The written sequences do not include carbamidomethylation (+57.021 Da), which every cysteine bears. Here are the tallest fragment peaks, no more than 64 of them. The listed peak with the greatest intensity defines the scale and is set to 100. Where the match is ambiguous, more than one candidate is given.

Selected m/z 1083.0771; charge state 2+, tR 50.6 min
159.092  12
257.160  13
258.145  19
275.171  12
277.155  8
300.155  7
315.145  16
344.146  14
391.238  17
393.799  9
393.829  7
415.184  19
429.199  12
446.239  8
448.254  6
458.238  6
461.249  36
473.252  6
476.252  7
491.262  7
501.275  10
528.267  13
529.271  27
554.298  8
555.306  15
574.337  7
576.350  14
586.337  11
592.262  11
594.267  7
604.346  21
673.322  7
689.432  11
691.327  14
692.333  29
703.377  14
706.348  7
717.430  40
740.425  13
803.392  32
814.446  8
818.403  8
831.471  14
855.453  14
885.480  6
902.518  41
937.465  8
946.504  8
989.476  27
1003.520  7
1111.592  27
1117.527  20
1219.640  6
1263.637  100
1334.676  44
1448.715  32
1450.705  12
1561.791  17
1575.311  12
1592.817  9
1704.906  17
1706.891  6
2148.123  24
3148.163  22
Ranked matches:
- KGGTFLLNAPYGKDEIWQK (confidence 0.99)
Elemental formula: C101H153N25O28
Matched intensity: 54%
Cleavages seen: 12 of 18
Precursor neutral mass: 2164.140 Da
What each peak is:
159.092  12 "immonium W"
257.160  13 "y2-H2O+"
258.145  19 "y2-NH3+"
275.171  12 "y2+"
277.155  8 "?"
300.155  7 "?"
315.145  16 "internal-WQ"
344.146  14 "?"
391.238  17 "?"
393.799  9 "?"
393.829  7 "?"
415.184  19 "?"
429.199  12 "?"
446.239  8 "internal-PYGK"
448.254  6 "?"
458.238  6 "?"
461.249  36 "y3+"
473.252  6 "b5-H2O+"
476.252  7 "?"
491.262  7 "b5+"
501.275  10 "?"
528.267  13 "?"
529.271  27 "?"
554.298  8 "?"
555.306  15 "?"
574.337  7 "y4+"
576.350  14 "a6+"
586.337  11 "b6-H2O+"
592.262  11 "?"
594.267  7 "?"
604.346  21 "b6+"
673.322  7 "?"
689.432  11 "a7+"
691.327  14 "?"
692.333  29 "?"
703.377  14 "y5+"
706.348  7 "?"
717.430  40 "b7+"
740.425  13 "?"
803.392  32 "?"
814.446  8 "b8-NH3+"
818.403  8 "y6+"
831.471  14 "b8+"
855.453  14 "?"
885.480  6 "b9-NH3+"
902.518  41 "b9+"
937.465  8 "?"
946.504  8 "y7+"
989.476  27 "?"
1003.520  7 "y8+"
1111.592  27 "?"
1117.527  20 "?"
1219.640  6 "b12+"
1263.637  100 "y10+"
1334.676  44 "y11+"
1448.715  32 "y12+"
1450.705  12 "?"
1561.791  17 "y13+"
1575.311  12 "?"
1592.817  9 "?"
1704.906  17 "b16+"
1706.891  6 "?"
2148.123  24 "?"
3148.163  22 "?"

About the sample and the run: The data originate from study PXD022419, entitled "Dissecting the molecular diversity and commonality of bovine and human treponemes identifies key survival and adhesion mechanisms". Proteolysis was carried out with trypsin. Instrument | Q Exactive.